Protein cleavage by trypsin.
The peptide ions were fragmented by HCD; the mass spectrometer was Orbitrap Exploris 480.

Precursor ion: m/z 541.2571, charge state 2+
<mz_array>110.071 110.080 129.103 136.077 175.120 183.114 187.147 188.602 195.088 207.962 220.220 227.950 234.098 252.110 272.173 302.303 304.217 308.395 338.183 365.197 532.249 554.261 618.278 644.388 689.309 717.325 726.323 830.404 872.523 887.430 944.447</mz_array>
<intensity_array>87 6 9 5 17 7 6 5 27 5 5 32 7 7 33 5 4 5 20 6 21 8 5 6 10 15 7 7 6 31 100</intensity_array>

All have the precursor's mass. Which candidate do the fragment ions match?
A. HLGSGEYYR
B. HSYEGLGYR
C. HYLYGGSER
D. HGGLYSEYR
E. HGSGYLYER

Choice D, HGGLYSEYR. Compare the matched b and y ions: 3 for A, 3 for B, 2 for C, 10 for D and 4 for E.

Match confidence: high
Fragment annotation: 175.120 -> y1, 338.183 -> y2, 554.261 -> y4, 717.325 -> y5, 830.404 -> y6, 887.430 -> y7, 944.447 -> y8, 195.088 -> b2, 252.110 -> b3, 365.197 -> b4, 234.098 -> b3-H2O, 726.323 -> b7-H2O, 532.249 -> p-H2O++, 110.071 -> imm. H, 136.077 -> imm. Y